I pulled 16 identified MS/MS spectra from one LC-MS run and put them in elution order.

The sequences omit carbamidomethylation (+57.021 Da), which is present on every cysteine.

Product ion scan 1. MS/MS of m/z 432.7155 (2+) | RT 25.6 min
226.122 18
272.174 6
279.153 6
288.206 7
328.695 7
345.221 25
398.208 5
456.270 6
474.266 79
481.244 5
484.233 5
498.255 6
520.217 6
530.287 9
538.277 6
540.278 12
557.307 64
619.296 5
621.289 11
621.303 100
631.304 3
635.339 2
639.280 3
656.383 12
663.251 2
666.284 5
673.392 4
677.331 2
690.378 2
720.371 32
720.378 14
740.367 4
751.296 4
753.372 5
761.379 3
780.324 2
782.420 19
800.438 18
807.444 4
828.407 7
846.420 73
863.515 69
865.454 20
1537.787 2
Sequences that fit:
1. GSVM[Oxidation]EGIR (prob. 99%)
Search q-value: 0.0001; Neutral mass: 863.416 Da
Labelled peaks:
y5: 621.303
y4: 474.266
y5-64: 557.307
y6: 720.371
y3: 345.221
b3-18: 226.122
y2: 288.206
b5: 520.217

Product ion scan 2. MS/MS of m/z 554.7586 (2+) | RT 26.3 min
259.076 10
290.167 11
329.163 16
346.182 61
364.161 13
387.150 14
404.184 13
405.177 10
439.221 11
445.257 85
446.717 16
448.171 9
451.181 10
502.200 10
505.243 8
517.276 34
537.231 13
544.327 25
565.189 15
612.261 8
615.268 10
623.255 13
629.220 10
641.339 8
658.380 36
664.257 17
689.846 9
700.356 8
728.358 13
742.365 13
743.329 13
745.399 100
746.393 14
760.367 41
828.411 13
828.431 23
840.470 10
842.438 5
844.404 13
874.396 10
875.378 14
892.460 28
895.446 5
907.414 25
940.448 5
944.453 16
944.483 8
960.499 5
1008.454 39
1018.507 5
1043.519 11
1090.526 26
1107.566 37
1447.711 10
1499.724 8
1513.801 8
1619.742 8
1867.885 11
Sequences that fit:
1. DTM[Oxidation]SNVVGNR (prob. 99%)
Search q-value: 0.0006; From protein: Enoyl-CoA delta isomerase 1, mitochondrial (eci1.L, Q6IR83); Neutral mass: 1107.503 Da
Labelled peaks:
y7: 745.399
y4: 445.257
y3: 346.182
y5: 544.327
y8-64: 828.431
b6: 664.257
y8^2: 446.717
y3-17: 329.163
b5: 565.189
b4-64: 387.150
y7-17: 728.358
y6-17: 641.339

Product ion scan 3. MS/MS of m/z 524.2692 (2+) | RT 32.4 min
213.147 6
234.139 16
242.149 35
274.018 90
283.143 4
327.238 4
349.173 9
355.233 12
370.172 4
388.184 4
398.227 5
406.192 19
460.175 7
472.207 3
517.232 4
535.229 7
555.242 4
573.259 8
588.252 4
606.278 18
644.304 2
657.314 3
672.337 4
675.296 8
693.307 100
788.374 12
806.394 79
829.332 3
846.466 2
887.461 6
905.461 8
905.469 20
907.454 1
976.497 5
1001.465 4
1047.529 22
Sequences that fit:
1. AAVISAEGDSK (prob. 99%)
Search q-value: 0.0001; Neutral mass: 1046.524 Da
Labelled peaks:
y7: 693.307
y8: 806.394
b3: 242.149
precursor: 1047.529
y4: 406.192
y6: 606.278
b4: 355.233
y8-18: 788.374
y3: 349.173
y9: 905.461
y7-18: 675.296
y5: 535.229
y9-18: 887.461
y10: 976.497
a4: 327.238
y4-18: 388.184
y5-18: 517.232
y6-18: 588.252

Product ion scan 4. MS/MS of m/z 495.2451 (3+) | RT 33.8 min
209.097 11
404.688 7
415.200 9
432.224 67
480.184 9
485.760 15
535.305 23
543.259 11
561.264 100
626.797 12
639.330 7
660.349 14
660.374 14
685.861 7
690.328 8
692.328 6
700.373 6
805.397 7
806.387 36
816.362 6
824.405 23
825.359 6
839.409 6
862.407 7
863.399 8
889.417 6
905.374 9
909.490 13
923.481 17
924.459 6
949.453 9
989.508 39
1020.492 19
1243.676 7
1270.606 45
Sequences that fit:
1. NVIHASDSVEGAER (prob. 90%)
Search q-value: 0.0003; Neutral mass: 1482.713 Da
Labelled peaks:
y5: 561.264
y4: 432.224
y12: 1270.606
b8-18: 806.387
b5: 535.305
b8: 824.405
b9: 923.481
y6: 660.349
y12-18^2: 626.797
y5-18: 543.259
y4-17: 415.200
y8: 862.407

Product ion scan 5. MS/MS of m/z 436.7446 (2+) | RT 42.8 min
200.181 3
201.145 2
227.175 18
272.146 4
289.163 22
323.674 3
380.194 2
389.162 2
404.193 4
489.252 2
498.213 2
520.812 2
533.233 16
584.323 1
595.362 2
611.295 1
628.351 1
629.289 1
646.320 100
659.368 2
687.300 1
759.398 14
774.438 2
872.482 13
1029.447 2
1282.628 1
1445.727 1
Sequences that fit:
1. IIIEDNR (prob. 99%)
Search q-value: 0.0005; Neutral mass: 871.475 Da
Labelled peaks:
y5: 646.320
y2: 289.163
b2: 227.175
y4: 533.233
y6: 759.398
precursor: 872.482
y3: 404.193
b5: 584.323
y5-17: 629.289

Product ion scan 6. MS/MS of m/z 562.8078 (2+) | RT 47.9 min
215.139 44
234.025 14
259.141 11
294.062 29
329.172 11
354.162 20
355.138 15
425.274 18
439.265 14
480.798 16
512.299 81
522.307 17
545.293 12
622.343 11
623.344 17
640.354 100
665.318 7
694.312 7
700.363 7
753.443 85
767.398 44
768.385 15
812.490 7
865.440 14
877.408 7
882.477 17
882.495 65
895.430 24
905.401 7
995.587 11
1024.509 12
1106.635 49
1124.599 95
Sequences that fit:
1. EIEIQSHLR (prob. 99%)
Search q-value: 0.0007; Neutral mass: 1123.601 Da
Labelled peaks:
y5: 640.354
y6: 753.443
y4: 512.299
a2: 215.139
b3-18: 354.162
y3: 425.274
y5-17: 623.344
y7: 882.477
y7-17: 865.440
y8: 995.587
y5-18: 622.343
b6: 700.363

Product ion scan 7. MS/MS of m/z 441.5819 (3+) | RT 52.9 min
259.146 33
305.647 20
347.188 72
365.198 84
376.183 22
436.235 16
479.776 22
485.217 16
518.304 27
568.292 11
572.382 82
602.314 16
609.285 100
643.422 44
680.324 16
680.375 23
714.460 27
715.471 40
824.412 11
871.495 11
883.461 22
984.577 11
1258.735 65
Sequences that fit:
1. HINPM[Oxidation]AAALIQK (prob. 90%)
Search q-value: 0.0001; From protein: Serine/threonine-protein kinase PLK (plk1.L, A0A974C1H5); Neutral mass: 1321.724 Da
Labelled peaks:
b5: 609.285
b3: 365.198
y5: 572.382
b3-18: 347.188
y6: 643.422
y7: 714.460
b7^2: 376.183
y9^2: 479.776
b6: 680.324
b10-64: 984.577

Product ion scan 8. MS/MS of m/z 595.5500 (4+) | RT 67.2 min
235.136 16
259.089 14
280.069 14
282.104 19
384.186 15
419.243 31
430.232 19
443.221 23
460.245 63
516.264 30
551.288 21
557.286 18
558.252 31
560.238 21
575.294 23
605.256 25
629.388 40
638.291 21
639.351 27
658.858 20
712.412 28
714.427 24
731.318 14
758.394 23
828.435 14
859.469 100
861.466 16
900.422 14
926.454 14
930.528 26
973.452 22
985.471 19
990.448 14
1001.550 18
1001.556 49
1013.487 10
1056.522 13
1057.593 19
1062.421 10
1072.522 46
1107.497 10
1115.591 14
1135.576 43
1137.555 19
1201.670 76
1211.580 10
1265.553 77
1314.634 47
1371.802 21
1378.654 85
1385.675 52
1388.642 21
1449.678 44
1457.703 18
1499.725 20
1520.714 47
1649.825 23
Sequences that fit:
1. YVRPLTEAAIEEM[Oxidation]ERDGVER (prob. 90%)
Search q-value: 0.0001; Neutral mass: 2378.171 Da
Labelled peaks:
b7: 859.469
y10: 1265.553
y12-64: 1385.675
y11-64: 1314.634
y13: 1520.714
y12: 1449.678
b5: 629.388
b3: 419.243
y5-17: 558.252
b6-18: 712.412
y9-17^2: 560.238
b9: 1001.550
y8-17: 990.448

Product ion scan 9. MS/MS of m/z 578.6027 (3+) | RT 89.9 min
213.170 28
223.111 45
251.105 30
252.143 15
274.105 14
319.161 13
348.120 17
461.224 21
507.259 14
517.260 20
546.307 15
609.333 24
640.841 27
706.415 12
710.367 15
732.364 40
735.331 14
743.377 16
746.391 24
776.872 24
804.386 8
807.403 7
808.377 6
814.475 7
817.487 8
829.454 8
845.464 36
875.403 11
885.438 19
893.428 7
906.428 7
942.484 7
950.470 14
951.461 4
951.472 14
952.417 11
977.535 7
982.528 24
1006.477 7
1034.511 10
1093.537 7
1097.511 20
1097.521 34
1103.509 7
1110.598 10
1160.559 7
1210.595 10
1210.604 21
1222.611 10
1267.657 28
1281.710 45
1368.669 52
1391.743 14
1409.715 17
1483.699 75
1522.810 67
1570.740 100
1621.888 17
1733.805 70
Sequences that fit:
1. YSDTGLFGM[Oxidation]HFVTDK (prob. 99%)
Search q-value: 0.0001; Neutral mass: 1732.786 Da
Labelled peaks:
y14: 1570.740
y13: 1483.699
precursor: 1733.805
y12: 1368.669
a2: 223.111
b2: 251.105
y6: 746.391
y14-18^2: 776.872
y5: 609.333
y9: 1097.511
b3-18: 348.120
int DTG: 274.105
y7-18: 875.403
y10: 1210.595
y7: 893.428

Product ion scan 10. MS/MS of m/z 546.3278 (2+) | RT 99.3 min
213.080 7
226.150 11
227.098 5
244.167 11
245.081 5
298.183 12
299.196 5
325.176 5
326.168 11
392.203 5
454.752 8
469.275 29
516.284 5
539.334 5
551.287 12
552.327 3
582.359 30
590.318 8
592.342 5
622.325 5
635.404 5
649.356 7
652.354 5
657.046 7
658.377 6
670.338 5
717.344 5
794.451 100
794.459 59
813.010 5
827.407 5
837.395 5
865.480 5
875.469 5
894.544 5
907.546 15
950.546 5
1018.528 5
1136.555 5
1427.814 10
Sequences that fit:
1. AILPDLPQPK (prob. 90%)
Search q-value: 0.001; Neutral mass: 1090.641 Da
Labelled peaks:
y7: 794.451
y5: 582.359
y4: 469.275
y2: 244.167

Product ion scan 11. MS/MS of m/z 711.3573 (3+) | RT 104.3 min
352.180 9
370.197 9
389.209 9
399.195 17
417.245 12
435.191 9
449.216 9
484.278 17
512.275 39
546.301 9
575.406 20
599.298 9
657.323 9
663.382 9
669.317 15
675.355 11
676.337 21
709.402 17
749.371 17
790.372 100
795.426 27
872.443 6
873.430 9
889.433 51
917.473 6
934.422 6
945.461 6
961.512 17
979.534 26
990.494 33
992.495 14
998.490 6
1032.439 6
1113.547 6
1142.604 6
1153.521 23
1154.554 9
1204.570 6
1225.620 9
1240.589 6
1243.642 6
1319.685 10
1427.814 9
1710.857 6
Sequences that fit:
1. LPTAEPVSPSYTVDEEELR (prob. 90%)
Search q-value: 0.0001; Neutral mass: 2131.050 Da
Labelled peaks:
y6: 790.372
y7: 889.433
b5: 512.275
y8: 990.494
b8: 795.426
b10: 979.534
y9: 1153.521
a5: 484.278
b10-18: 961.512
y11^2: 669.317
y3: 417.245
y4: 546.301
y5-18: 657.323
int SPSY: 435.191
b12-18: 1225.620
b11: 1142.604
y10: 1240.589
b12: 1243.642

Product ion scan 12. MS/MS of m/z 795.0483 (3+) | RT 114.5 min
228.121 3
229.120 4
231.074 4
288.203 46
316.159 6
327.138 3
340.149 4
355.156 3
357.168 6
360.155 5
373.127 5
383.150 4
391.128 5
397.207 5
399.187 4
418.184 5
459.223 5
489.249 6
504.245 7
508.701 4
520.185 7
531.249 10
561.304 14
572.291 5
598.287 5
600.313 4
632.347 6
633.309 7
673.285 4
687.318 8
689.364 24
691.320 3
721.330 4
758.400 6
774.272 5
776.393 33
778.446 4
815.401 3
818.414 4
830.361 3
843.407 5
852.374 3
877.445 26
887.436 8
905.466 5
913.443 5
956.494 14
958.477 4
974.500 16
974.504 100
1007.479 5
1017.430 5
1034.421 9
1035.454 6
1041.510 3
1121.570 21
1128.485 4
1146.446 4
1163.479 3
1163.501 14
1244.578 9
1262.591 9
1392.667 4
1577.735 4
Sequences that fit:
1. LNSDTLCTEEVFPTSGAGTDLR (prob. 90%)
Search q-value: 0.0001; Neutral mass: 2382.123 Da
Labelled peaks:
y2: 288.203
y8: 776.393
y9: 877.445
y7: 689.364
y11: 1121.570
y10: 974.500
y5: 561.304
y10-18: 956.494
b5: 531.249
b11-18: 1244.578
b11: 1262.591
y8-18: 758.400
y6: 632.347
b9-17: 1017.430
b10: 1163.479

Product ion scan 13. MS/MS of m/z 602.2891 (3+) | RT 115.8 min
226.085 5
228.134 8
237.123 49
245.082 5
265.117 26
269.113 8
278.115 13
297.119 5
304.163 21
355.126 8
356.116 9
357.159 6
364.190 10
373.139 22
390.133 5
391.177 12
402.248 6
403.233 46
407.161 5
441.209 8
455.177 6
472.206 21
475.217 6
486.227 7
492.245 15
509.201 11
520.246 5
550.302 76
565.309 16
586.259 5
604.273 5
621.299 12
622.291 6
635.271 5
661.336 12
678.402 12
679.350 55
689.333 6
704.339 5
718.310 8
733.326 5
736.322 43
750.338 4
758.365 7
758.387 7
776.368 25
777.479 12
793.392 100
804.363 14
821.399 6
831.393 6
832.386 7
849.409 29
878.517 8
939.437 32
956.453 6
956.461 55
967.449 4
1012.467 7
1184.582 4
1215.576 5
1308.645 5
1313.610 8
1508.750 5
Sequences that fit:
1. TYVQEDIYNEFVER (prob. 99%)
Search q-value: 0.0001; From protein: aldehyde dehydrogenase (NAD(+)) (aldh2.L, Q6DCT5); Neutral mass: 1803.845 Da
Labelled peaks:
y6: 793.392
y4: 550.302
y5: 679.350
a2: 237.123
y3: 403.233
b6: 736.322
y7-17: 939.437
b7: 849.409
b2: 265.117
y6-17: 776.368
int QED: 373.139
int VQED: 472.206
y2: 304.163
b4: 492.245
int YN: 278.115
y5-18: 661.336
b5: 621.299
b3: 364.190
int QED-18: 355.126
b6-18: 718.310
int VQ: 228.134
y10: 1313.610
int QEDI: 486.227
b7-17: 832.386
b8: 1012.467
y7: 956.453
b4-17: 475.217
b7-18: 831.393
b5-17: 604.273
int YVQE: 520.246
int YNE: 407.161
y9: 1184.582

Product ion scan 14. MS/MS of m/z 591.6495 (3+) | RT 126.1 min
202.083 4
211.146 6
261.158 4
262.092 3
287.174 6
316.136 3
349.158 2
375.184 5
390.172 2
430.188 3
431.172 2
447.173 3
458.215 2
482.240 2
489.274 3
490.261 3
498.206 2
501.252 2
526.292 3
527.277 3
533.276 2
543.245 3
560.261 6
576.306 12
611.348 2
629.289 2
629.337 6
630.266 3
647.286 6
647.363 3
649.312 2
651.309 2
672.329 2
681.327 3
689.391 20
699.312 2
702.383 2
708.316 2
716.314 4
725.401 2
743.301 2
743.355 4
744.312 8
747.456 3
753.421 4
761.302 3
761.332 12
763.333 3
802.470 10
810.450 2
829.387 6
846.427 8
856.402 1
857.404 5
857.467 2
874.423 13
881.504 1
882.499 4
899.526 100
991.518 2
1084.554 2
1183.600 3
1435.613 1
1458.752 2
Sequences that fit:
1. SGGLGQM[Oxidation]NIPLLSDLNK (prob. 99%)
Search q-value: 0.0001; Neutral mass: 1771.927 Da
Labelled peaks:
y8: 899.526
y6: 689.391
b9: 874.423
y5: 576.306
b8: 761.332
y7: 802.470
b8-17: 744.312
int IP: 211.146
b7: 647.286
b9-17: 857.404
y8-17: 882.499
y2: 261.158
b3: 202.083
y4: 489.274
int GQM[Oxidation]N: 447.173
int PLLSD: 526.292
b7-17: 630.266
b11: 1084.554
b6-18: 482.240
y13: 1458.752
b9-18: 856.402
y8-18: 881.504

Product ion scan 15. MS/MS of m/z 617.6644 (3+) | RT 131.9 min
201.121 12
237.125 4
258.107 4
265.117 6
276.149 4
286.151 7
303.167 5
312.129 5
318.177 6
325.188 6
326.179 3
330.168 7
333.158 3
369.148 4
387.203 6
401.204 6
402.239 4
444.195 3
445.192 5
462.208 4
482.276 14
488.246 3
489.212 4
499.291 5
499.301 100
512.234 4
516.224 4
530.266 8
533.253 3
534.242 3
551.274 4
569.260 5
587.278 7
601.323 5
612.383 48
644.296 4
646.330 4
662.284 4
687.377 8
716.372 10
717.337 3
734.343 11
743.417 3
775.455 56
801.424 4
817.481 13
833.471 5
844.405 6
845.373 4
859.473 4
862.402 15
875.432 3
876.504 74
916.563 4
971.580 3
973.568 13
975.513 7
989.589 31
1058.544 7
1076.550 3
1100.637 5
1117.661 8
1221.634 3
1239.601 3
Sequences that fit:
1. SLEAEGFQITYLPVQR (prob. 99%)
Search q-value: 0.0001; From protein: Cysteine desulfurase (XELAEV_18043950mg, A0A974BXY4); Neutral mass: 1849.971 Da
Labelled peaks:
y4: 499.301
y7: 876.504
y6: 775.455
y5: 612.383
y8: 989.589
b8: 862.402
y4-17: 482.276
b2: 201.121
b7: 734.343
y9: 1117.661
b10-18: 1058.544
b3: 330.168
b6: 587.278
y2-17: 286.151
b4: 401.204
int PVQ: 325.188
b8-18: 844.405
b6-18: 569.260
y9-17: 1100.637
y7-17: 859.473
b8-17: 845.373
y3: 402.239
b5-18: 512.234
b10: 1076.550
int GFQ: 333.158
y8-18: 971.580
b11: 1239.601

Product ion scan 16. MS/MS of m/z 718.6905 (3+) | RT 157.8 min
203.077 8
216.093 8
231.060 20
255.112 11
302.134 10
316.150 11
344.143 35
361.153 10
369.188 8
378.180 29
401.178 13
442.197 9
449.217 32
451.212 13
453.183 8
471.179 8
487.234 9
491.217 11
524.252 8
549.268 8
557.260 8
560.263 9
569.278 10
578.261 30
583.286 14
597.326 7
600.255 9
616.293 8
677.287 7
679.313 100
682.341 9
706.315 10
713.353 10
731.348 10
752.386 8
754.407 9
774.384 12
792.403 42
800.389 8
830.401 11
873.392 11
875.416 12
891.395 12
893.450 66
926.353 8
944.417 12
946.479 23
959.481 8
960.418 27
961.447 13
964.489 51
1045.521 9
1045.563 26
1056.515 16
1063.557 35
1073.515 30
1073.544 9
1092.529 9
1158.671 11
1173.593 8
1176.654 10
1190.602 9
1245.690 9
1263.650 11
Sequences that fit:
1. DDLFNTNASIVATLTEACAK (prob. 99%)
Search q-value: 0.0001; Neutral mass: 2153.050 Da
Labelled peaks:
y6: 679.313
y8: 893.450
y9: 964.489
y7: 792.403
y10: 1063.557
b3: 344.143
y4: 449.217
y5: 578.261
b10-18: 1073.515
y3: 378.180
b9-18: 960.418
y9-18: 946.479
b2: 231.060
int NTNA: 401.178
b8: 891.395
y8-18: 875.416
y7-18: 774.384
b4: 491.217
b8-18: 873.392
a3: 316.150
y12: 1263.650
y3-17: 361.153
y11: 1176.654
b6: 706.315
y10-18: 1045.521
y5-18: 560.263

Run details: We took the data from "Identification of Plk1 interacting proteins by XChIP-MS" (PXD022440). Derived from Xenopus laevis. Conditions of this sample: material: chromatin immunoprecipitate from sperm nuclei replicated in egg extract; extract: formaldehyde cross-linked chromatin immunoprecipitation, in-gel tryptic digest. The protein sample was treated with trypsin for digestion. Acquisition was done on TripleTOF 4600.